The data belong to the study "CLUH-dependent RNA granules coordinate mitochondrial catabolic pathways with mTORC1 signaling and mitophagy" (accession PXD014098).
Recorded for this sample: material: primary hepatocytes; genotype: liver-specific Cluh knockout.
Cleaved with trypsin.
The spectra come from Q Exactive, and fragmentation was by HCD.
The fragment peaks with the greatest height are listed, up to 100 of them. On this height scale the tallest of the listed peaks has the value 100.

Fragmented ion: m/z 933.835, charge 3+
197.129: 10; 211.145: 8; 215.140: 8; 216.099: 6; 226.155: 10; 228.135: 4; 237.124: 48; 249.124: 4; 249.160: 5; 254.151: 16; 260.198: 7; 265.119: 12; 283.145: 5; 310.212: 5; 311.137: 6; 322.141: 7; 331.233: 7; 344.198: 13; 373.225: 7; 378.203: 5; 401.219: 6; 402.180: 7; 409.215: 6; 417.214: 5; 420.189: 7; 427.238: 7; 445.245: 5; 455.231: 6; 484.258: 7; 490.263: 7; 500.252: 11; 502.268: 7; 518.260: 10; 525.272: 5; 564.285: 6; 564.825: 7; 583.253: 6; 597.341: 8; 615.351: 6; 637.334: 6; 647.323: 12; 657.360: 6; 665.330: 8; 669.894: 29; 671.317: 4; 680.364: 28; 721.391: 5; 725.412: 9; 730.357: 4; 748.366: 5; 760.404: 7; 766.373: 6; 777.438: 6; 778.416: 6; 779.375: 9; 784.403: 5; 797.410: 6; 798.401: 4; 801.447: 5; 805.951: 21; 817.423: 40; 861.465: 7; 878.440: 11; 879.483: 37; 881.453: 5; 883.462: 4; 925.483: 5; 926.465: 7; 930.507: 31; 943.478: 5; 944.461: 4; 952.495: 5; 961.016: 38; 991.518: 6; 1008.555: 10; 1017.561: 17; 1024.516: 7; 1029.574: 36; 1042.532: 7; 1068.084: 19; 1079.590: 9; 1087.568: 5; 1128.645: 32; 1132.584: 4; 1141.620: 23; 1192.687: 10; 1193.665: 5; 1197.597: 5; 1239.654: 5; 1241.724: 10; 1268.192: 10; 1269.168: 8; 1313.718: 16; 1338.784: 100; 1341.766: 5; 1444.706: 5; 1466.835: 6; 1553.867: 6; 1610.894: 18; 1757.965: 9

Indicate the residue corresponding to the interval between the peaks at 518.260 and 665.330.
Gap: 147.070 | Match: phenylalanine (F) | Residue mass: 147.068

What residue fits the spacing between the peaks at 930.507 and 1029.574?
The separation is 99.067, consistent with valine (V) at residue mass 99.068.

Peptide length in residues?
25 residues.

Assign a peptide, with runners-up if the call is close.
TYGPVFTLYFGSQPIVVLHGYEAIK
Estimated confidence: secure, 99%

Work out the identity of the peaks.
int PV (197.129), int PI (211.145), int TL (215.140), int SQ (216.099), a2 (237.124), int FT (249.124), int GPV (254.151), y2 (260.198), b2 (265.119), int YF-CO (283.145), int PIV (310.212), int YF (311.137), b3 (322.141), y3 (331.233), int PVF (344.198), int TLY (378.203), int GPVF (401.219), y7^2+ (409.215), int YGPV (417.214), int FGSQ (420.189), int PVFT (445.245), a5 (490.263), b5-H2O (500.252), b5 (518.260), int FTLY (525.272), y10^2+ (564.825), a6 (637.334), b6-H2O (647.323), b6 (665.330), y12^2+ (669.894), y6 (680.364), int PVFTLY (721.391), y13-NH3^2+ (725.412), b7-H2O (748.366), b7 (766.373), y14^2+ (777.438), y15^2+ (805.951), y7 (817.423), y16^2+ (879.483), y8 (930.507), y17-NH3^2+ (952.495), y17^2+ (961.016), y18-H2O^2+ (1008.555), y18^2+ (1017.561), b9-H2O (1024.516), y9 (1029.574), b9 (1042.532), y19^2+ (1068.084), y10 (1128.645), y20^2+ (1141.620), y11 (1241.724), y23^2+ (1268.192), y12 (1338.784), y13 (1466.835), y14 (1553.867), y15 (1610.894), y16 (1757.965)

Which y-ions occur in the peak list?
y2, y3, y6, y7, y8, y9, y10, y11, y12, y13, y14, y15, y16, y17, y18, y19, y20 and y23.

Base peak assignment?
You are looking at y12 at m/z 1338.784, which corresponds to the last 12 residues (PIVVLHGYEAIK), charge 1+.

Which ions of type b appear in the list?
b2, b3, b5, b6, b7 and b9.

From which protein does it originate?
Cytochrome P450 2C40 (Cyp2c40, P56657), residues 60 to 84 (shared; other genes: 1).